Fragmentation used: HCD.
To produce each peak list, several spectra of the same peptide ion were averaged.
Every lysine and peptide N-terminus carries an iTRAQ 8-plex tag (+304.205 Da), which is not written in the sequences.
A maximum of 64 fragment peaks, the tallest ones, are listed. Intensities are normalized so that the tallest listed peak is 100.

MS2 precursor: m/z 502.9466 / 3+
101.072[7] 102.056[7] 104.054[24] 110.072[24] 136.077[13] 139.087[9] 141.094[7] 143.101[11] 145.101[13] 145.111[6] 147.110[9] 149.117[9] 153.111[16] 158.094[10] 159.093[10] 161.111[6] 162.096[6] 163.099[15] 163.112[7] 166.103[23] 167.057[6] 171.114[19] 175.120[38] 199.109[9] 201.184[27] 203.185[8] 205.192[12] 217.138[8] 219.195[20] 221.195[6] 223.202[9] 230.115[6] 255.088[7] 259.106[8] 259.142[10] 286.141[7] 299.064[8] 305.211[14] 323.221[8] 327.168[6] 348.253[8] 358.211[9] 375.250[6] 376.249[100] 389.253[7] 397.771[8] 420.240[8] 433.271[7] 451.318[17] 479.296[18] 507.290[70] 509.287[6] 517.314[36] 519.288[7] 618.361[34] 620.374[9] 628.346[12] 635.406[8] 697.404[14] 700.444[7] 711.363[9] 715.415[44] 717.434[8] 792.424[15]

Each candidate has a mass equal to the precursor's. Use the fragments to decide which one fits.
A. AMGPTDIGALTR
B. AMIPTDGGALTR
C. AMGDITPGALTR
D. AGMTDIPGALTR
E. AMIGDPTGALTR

Candidate E: AMIGDPTGALTR.

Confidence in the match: 99%
Assigned peaks:
* 104.054 = immonium M
* 158.094 = y1-17
* 171.114 = int(IG)
* 175.120 = y1
* 199.109 = int(PT)
* 230.115 = int(TGA)
* 259.142 = y2-17
* 286.141 = int(IGD)
* 305.211 = cleaved tag
* 327.168 = int(PTGA)
* 348.253 = a1
* 358.211 = y7^2+
* 376.249 = b1
* 389.253 = y3
* 479.296 = a2
* 507.290 = b2
* 517.314 = y5
* 618.361 = y6
* 620.374 = b3
* 697.404 = y7-18
* 715.415 = y7
* 792.424 = b5